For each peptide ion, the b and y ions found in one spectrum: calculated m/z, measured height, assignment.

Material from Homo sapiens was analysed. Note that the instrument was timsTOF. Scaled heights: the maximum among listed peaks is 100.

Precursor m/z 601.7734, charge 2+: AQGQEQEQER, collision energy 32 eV
385.183;100 b4,
432.220;35 y3,
689.321;59 y5,
818.364;77 y6,
1003.444;86 y8,
1028.428;37 b9

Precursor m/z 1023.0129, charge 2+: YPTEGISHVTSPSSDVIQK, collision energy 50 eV
388.255;100 y3,
491.214;52 b4,
661.319;74 b6,
748.351;62 b7,
885.410;88 b8,
1061.547;80 y10

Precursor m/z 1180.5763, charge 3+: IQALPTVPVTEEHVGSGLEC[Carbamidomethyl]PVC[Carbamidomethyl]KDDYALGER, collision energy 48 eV
242.150;80 b2,
313.187;100 b3,
426.271;66 b4,
523.324;93 b5,
624.372;80 b6,
723.440;57 b7,
791.853;50 y13++,
823.394;55 y7,
1013.454;59 y18++,
1066.516;13 y9,
1409.145;46 y25++,
1557.729;58 y28++